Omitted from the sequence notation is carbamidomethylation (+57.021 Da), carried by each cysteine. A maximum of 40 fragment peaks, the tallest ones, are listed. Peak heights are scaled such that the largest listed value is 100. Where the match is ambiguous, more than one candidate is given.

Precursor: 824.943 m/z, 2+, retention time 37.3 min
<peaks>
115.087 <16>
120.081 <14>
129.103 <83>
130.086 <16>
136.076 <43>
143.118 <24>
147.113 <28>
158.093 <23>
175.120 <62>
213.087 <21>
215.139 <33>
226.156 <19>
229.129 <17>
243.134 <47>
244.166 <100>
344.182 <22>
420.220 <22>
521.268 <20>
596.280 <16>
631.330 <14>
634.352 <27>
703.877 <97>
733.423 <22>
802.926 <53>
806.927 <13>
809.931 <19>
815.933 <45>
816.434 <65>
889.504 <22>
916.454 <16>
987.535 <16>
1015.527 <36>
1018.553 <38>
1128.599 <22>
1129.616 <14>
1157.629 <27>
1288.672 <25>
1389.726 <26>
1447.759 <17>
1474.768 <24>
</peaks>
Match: IETMREK(+27.99)VLTSSAR [probable]
Elemental formula: C68H121N21O24S
Intensity explained: 61%
Bonds covered: 9 of 13
Species: Bos taurus
Observed mass: 1647.871 Da
Marked peaks: 703.877 = y12++ | 816.434 = precursor-NH3++ | 175.120 = y1 | 243.134 = b2 | 815.933 = precursor-H2O++ | 1018.553 = y9 | 1015.527 = b8 | 215.139 = a2 | 1157.629 = y10-NH3 | 634.352 = y6 | 1389.726 = y12-NH3 | 1288.672 = y11-NH3 | 1474.768 = b13 | 158.093 = y1-NH3 | 344.182 = b3 | 733.423 = y7 | 420.220 = y4 | 1128.599 = b9 | 889.504 = y8 | 521.268 = y5 | 229.129 = y2-NH3 | 987.535 = a8 | 916.454 = b7 | 631.330 = b5

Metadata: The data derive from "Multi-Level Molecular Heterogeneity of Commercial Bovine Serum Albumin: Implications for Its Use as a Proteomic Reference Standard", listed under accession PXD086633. Origin (species): Bos taurus. The sample: material: commercial serum albumin preparation; commercial source: VWR; extract: reduced, carbamidomethylated, trypsin digest. Proteins were cut into peptides with trypsin. These are HCD spectra acquired on Q Exactive.